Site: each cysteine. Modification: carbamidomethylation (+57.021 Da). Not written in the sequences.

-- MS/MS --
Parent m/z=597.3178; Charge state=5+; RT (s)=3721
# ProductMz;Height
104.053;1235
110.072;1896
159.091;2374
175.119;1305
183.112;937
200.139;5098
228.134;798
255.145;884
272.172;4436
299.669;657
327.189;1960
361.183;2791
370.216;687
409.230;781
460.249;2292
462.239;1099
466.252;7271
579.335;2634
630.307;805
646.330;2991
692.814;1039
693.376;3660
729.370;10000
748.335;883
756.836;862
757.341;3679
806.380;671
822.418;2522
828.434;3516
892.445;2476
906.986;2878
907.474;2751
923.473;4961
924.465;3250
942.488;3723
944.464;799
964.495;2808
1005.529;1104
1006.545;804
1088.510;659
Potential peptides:
- VNRIDMVNLDGSYRVTLITENLGHPR: 0.99
Mods: none | Formula: C128H212N40O40S | Theoretical neutral mass: 2981.5505 Da | Bond coverage: 15 of 25 | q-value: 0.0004 | Protein: Low-density lipoprotein receptor-related protein 2 (LRP2, P98164) | Organism: Homo sapiens | Measured neutral mass: 2981.553 Da
Identified fragments: [(175.119, "y1"), (272.172, "y2"), (409.230, "y3"), (466.252, "y4"), (579.335, "y5"), (693.376, "y6"), (822.418, "y7"), (923.473, "y8"), (462.239, "y8^2+"), (906.986, "y16^2+"), (964.495, "y17^2+"), (370.216, "b3"), (299.669, "b5^2+"), (729.370, "b6"), (828.434, "b7"), (942.488, "b8"), (255.145, "y2-17"), (924.465, "b8-18"), (200.139, "NL-28 internal"), (228.134, "NL internal"), (104.053, "imm M"), (110.072, "imm H")]

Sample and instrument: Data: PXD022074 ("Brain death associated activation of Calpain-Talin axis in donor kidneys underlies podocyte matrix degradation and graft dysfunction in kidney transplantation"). The material is from Homo sapiens. The sample: run type: fraction series; material: kidney cortex biopsy, pooled; fraction: gel slice 01. Protein digestion was performed with trypsin. The spectra were recorded on Q Exactive HF.